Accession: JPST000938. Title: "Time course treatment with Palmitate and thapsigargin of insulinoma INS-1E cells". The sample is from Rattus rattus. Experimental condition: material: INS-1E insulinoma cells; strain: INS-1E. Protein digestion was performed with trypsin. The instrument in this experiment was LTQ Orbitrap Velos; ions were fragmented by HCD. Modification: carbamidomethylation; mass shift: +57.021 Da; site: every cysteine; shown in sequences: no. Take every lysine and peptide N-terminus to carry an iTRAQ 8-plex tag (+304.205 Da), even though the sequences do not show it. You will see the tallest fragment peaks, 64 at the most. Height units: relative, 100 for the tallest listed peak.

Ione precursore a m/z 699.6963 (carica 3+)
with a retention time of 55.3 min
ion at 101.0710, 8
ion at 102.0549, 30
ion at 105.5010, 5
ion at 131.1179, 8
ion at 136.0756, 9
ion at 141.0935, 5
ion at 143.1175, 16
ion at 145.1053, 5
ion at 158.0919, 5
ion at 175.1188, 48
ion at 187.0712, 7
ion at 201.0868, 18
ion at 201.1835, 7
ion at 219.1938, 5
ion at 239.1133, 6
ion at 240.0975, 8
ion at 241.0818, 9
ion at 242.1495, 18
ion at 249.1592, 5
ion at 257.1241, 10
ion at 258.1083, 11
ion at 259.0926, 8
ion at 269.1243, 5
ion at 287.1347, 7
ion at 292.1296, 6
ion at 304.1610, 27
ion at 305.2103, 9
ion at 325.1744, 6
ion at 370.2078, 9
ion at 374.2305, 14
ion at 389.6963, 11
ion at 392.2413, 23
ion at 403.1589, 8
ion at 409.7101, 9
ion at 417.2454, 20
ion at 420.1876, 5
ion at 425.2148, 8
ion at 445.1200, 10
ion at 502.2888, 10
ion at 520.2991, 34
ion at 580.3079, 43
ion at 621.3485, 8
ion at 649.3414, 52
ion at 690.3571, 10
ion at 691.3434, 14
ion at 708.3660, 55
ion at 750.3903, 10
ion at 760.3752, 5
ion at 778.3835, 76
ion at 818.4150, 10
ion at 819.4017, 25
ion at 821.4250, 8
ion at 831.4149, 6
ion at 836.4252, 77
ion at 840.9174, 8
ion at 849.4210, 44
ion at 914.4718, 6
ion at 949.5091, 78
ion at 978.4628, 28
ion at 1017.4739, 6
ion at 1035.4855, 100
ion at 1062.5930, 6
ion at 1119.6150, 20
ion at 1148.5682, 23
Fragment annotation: 175.1188 (y1 +R) | 304.1610 (y2 +E) | 417.2454 (y3 +I) | 580.3079 (y4 +Y) | 708.3660 (y5 +Q) | 836.4252 (y6 +Q) | 949.5091 (y7 +L) | 1062.5930 (y8 +I) | 1119.6150 (y9 +G) | 392.2413 (b1 +S) | 520.2991 (b2 +Q) | 649.3414 (b3 +E) | 778.3835 (b4 +E) | 849.4210 (b5 +A) | 978.4628 (b6 +E) | 1035.4855 (b7 +G) | 1148.5682 (b8 +I) | 158.0919 (y1-NH3) | 287.1347 (y2-NH3) | 690.3571 (y5-H2O) | 691.3434 (y5-NH3) | 818.4150 (y6-H2O) | 819.4017 (y6-NH3) | 409.7101 (y6-H2O^2+) | 502.2888 (b2-H2O) | 760.3752 (b4-H2O) | 831.4149 (b5-H2O) | 1017.4739 (b7-H2O) | 621.3485 (a3) | 750.3903 (a4) | 821.4250 (a5) | 187.0712 (int(EG)) | 201.0868 (int(EA)) | 240.0975 (int(QE-H2O)) | 241.0818 (int(EE-H2O)) | 242.1495 (int(LQ)) | 257.1241 (int(QQ)) | 258.1083 (int(QE)) | 259.0926 (int(EE)) | 292.1296 (int(QY)) | 370.2078 (int(LQQ)) | 420.1876 (int(QQY)) | 101.0710 (imm(Q)) | 102.0549 (imm(E)) | 136.0756 (imm(Y)) | 305.2103 (whole tag)
Best candidate: SQEEAEGILQQYIER (near certain)
Theoretical neutral mass: 2096.0693 Da
Matched intensity: 88%
From protein: LIM and calponin homology domains 1 (Limch1, A0A8I5XVC5)
Residues the ladder does not order: none